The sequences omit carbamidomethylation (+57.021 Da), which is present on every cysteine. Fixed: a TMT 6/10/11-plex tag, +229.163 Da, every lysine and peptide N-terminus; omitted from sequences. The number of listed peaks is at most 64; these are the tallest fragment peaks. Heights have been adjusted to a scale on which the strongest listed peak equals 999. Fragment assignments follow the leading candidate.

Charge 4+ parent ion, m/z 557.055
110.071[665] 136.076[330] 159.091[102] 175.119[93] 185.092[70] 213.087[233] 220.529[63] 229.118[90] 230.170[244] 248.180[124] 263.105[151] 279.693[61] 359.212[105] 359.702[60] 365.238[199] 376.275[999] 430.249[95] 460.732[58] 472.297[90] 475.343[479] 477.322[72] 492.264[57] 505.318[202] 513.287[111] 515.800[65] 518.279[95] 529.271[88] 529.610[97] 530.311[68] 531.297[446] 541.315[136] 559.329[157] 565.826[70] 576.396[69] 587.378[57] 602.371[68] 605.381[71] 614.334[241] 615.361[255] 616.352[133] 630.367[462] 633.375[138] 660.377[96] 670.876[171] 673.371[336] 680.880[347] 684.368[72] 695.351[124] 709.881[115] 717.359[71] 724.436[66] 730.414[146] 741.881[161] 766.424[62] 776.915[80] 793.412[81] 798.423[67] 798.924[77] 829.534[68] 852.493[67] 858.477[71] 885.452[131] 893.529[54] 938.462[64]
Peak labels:
110.071,Imm-H
230.170,whole tag
376.275,y1
430.249,b2
475.343,y2
513.287,b3-H2O
515.800,y7 2+
531.297,b3
602.371,a4
630.367,b4
684.368,y10 2+
695.351,b11 2+
709.881,y11-CH4SO 2+
741.881,y11 2+
766.424,y12-CH4SO 2+
793.412,b13-H2O 2+
798.423,y12 2+
798.924,y12 2+ iso1
829.534,y6-CH4SO
858.477,b6
893.529,y6
Hits:
1. AETVLDAEHHGLTM(ox)VK (high)
Calculated monoisotopic mass: 2224.1927 Da
Share of listed intensity explained: 46%
Bond coverage: 10 of 15
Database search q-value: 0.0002
Observed mass: 2224.191 Da
Order taken from the database: A1-E2, A7-H9, L12-M14

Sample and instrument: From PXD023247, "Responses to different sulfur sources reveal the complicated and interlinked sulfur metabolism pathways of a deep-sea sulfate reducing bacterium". This one is from Oceanidesulfovibrio marinus. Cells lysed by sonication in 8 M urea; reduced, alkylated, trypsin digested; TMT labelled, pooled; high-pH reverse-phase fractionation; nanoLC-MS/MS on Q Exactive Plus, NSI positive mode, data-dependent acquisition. Sample conditions: run type: fraction series; strain: CS1; material: cells. Peptides were produced with trypsin as the protease. How were the spectra acquired? On Q Exactive Plus, using HCD.